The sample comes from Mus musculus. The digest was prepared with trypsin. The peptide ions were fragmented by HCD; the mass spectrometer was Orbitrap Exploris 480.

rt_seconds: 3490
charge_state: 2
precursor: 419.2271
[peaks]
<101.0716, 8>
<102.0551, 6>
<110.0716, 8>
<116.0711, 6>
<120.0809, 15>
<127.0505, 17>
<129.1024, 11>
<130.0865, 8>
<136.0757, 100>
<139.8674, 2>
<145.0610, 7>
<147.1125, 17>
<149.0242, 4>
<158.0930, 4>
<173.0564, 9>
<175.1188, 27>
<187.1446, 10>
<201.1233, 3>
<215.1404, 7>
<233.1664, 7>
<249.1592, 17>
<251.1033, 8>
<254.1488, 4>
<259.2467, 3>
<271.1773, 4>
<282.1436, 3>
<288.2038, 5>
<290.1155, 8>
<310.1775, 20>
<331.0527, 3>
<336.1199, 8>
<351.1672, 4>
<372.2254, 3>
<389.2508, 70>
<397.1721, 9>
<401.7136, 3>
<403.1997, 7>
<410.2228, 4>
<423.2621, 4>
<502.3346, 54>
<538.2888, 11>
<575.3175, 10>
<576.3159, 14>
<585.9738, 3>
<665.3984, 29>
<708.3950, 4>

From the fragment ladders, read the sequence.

Precursor (2+) at m/z 419.2271: neutral mass 836.440 Da.

The y ladder begins at 19.018 (water plus a proton) and is read from the C-terminus:
y1 175.1188: +156.1010 = R
y2 288.2038: +113.0850 = L/I
y3 389.2508: +101.0470 = T
y4 502.3346: +113.0838 = L/I
y5 665.3984: +163.0638 = Y
Intact peptide (MH+) less the final y ion: 172.05 = a gap that fits D + G (order open)

The b ladder begins at 1.007 (a proton) and is read from the N-terminus:
b2 173.0564: +172.0491 = a gap that fits D + G (order open)
b3 336.1199: +163.0635 = Y

Combined: (172.0491 Da)YLTLR. These steps give only the mass of each gap. Leu and Ile weigh the same, so both are written L.

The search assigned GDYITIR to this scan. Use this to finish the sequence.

The gap of 172.0491 is GD, calculated 172.048.
Whole peptide: calculated 836.439 Da, measured 836.440.

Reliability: 0.99
Peak labels: 136.0757 (immonium Y), 389.2508 (y3), 502.3346 (y4), 665.3984 (y5), 175.1188 (y1), 187.1446 (internal IT-CO), 173.0564 (b2), 336.1199 (b3), 215.1404 (internal IT), 145.0610 (a2), 288.2038 (y2), 271.1773 (y2-NH3), 410.2228 (prec-H2O²⁺), 158.0930 (y1-NH3), 372.2254 (y3-NH3)